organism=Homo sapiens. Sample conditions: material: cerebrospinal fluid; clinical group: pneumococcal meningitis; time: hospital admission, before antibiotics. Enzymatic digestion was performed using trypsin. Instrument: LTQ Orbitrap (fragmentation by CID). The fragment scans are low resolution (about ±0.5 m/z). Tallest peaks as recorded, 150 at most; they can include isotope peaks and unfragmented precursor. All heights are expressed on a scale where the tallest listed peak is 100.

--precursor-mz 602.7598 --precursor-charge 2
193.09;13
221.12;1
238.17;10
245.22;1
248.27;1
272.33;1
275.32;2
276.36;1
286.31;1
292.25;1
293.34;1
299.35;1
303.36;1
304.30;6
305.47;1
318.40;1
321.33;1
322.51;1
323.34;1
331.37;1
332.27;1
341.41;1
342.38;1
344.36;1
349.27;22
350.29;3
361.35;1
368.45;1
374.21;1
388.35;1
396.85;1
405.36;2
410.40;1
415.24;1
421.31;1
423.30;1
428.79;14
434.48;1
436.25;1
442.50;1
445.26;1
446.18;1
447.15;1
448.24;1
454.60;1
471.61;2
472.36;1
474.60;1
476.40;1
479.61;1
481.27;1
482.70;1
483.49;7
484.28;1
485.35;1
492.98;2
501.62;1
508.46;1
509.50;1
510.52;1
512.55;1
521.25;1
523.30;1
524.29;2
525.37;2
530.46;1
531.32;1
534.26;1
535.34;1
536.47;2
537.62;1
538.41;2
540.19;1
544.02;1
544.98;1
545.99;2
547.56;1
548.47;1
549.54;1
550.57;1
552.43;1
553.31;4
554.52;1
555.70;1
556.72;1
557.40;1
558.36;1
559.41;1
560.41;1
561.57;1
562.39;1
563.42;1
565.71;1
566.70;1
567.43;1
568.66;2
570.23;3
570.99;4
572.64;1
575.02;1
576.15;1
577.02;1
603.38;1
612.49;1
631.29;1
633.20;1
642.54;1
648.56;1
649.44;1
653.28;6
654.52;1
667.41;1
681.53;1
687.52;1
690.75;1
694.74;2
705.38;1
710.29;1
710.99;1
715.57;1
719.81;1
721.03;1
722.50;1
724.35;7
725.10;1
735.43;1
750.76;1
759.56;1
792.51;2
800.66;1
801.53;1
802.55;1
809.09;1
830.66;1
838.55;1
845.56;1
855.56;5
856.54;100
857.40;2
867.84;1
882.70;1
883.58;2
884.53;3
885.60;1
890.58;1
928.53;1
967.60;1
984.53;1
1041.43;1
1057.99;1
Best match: [Carbamidomethyl]-YQPM[Oxidation]EPNPR
Confidence: 0.85
Precursor mass error: -24.2 ppm; Matched intensity: 48%; Cleavages seen: 3 of 8; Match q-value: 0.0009; Protein's organism: Homo sapiens; Neutral mass: 1203.505 Da; Order not shown by the fragments: P3-E5, P6-R9
Marked peaks: y7 856.54, b2 349.27, y7(2+) 428.79, a1 193.09, y4 483.49, b2 13C 350.29, y8(2+) 492.98, y7 13C 857.40